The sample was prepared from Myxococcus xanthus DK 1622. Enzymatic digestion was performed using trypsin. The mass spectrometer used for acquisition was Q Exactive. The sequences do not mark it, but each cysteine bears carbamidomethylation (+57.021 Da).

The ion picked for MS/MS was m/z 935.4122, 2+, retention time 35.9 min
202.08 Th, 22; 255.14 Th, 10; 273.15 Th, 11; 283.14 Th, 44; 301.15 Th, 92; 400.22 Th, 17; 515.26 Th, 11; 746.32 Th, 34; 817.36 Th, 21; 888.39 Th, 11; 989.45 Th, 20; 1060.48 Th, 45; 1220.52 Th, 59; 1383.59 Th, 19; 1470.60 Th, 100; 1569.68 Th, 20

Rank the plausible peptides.
NSVVSYCATAACAGPGER
Estimated confidence: very strong, 99%

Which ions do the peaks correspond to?
202.08 is b2; 273.15 is a3; 283.14 is b3-H2O; 301.15 is b3; 400.22 is b4; 515.26 is y5; 746.32 is y7; 817.36 is y8; 888.39 is y9; 989.45 is y10; 1060.48 is y11; 1220.52 is y12; 1383.59 is y13; 1470.60 is y14; 1569.68 is y15

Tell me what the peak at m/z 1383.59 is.
m/z 1383.59 corresponds to y13, i.e. the last 13 residues (YCATAACAGPGER), charge 1+.

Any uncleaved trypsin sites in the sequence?
None present.

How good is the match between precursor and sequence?
theoretical_mz=935.4145; error=-2.5 ppm.